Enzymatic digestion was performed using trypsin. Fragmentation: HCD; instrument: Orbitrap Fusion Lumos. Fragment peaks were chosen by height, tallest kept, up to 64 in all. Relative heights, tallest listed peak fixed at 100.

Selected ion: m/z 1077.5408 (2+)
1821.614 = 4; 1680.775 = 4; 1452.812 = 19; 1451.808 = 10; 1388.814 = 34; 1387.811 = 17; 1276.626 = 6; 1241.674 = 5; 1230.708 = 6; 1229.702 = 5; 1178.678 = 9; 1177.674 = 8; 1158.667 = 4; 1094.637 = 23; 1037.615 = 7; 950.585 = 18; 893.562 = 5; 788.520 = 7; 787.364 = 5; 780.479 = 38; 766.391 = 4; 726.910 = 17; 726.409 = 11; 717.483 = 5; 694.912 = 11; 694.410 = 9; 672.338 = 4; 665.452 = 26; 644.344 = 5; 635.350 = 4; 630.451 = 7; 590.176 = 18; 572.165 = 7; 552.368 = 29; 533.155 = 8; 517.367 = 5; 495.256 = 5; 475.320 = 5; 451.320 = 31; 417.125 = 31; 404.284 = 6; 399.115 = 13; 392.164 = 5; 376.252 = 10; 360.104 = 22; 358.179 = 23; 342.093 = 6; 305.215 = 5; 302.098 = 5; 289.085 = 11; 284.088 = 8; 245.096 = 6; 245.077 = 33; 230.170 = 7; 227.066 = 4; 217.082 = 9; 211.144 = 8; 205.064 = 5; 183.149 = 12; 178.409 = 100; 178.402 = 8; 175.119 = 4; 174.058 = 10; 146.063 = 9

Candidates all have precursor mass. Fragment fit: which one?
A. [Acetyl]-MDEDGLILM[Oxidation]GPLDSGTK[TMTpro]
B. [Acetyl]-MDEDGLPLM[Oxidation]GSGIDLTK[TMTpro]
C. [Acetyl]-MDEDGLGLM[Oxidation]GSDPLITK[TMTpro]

B, i.e. [Acetyl]-MDEDGLPLM[Oxidation]GSGIDLTK[TMTpro]. b and y ions matched in the spectrum: 8 for A, 15 for B and 9 for C.

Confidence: very strong, 99%
Annotated peaks: 146.06 (a1) | 174.06 (b1) | 284.09 (int(EDG-H2O)) | 289.09 (b2) | 302.10 (int(EDG)) | 305.22 (intact tag) | 342.09 (int(DED-H2O)) | 358.18 (int(PLM[Oxidation])) | 360.10 (int(DED)) | 417.13 (int(DEDG)) | 451.32 (y1) | 533.16 (b4) | 552.37 (y2) | 572.17 (b5-H2O) | 590.18 (b5) | 665.45 (y3) | 694.41 (y11-CH4SO²⁺) | 694.91 (y11-CH4SO²⁺ M+1) | 726.41 (y11²⁺) | 726.91 (y11²⁺ M+1) | 780.48 (y4) | 893.56 (y5) | 950.59 (y6) | 1037.62 (y7) | 1094.64 (y8) | 1177.67 (y9-CH4SO) | 1178.68 (y9-CH4SO M+1) | 1241.67 (y9) | 1387.81 (y11-CH4SO) | 1451.81 (y11)